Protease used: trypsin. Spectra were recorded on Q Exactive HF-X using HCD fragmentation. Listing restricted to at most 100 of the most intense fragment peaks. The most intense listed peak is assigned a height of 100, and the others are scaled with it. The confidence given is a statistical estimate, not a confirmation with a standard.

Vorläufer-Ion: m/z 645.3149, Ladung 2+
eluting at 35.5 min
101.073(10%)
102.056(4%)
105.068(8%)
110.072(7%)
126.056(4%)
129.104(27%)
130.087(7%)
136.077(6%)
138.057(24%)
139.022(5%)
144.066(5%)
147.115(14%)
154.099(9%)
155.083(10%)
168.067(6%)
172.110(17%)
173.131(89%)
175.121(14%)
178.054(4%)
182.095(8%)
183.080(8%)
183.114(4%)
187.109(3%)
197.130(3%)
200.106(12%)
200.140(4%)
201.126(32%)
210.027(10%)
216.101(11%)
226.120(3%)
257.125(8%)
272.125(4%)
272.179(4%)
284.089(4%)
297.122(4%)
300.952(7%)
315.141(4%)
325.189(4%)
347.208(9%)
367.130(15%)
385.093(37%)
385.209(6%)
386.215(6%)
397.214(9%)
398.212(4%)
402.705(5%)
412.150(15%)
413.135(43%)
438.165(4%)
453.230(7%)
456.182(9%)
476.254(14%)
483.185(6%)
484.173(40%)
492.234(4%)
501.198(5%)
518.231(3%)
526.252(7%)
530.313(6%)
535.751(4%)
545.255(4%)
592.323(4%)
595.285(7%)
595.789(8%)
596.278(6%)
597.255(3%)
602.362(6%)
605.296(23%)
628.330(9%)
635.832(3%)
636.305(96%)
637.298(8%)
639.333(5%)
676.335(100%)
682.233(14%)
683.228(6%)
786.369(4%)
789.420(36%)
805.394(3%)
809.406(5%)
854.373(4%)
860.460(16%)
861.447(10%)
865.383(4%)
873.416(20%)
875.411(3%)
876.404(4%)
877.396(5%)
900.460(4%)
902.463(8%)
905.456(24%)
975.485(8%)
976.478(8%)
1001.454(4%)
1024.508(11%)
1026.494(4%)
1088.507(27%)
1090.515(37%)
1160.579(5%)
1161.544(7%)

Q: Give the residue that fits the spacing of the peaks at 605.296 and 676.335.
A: The spacing of 71.039 matches alanine (A), whose residue mass is 71.037.

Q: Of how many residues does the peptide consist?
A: A total of 12 residues.

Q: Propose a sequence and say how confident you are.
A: QAS(+27.99)DAIAEEATR
Confidence in the match: very likely

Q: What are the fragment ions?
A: 101.073 [a(1)] | 102.056 [imm(E)] | 172.110 [a(2)] | 175.121 [y(1)] | 182.095 [b(2)-H2O] | 183.080 [b(2)-NH3] | 200.106 [b(2)] | 297.122 [b(3)-H2O] | 347.208 [y(3)] | 412.150 [b(4)-H2O] | 413.135 [b(4)-NH3] | 476.254 [y(4)] | 483.185 [b(5)-H2O] | 484.173 [b(5)-NH3] | 501.198 [b(5)] | 596.278 [b(6)-H2O] | 597.255 [b(6)-NH3] | 605.296 [y(5)] | 636.305 [parent-H2O²⁺] | 676.335 [y(6)] | 789.420 [y(7)] | 860.460 [y(8)] | 975.485 [y(9)] | 1090.515 [y(10)] | 1161.544 [y(11)]

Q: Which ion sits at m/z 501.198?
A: The peak at m/z 501.198 is b(5): the first 5 residues (QASDA), charge 1+.

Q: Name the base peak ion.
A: m/z 676.335 is assigned as y(6), that is, the last 6 residues (AEEATR), charge 1+.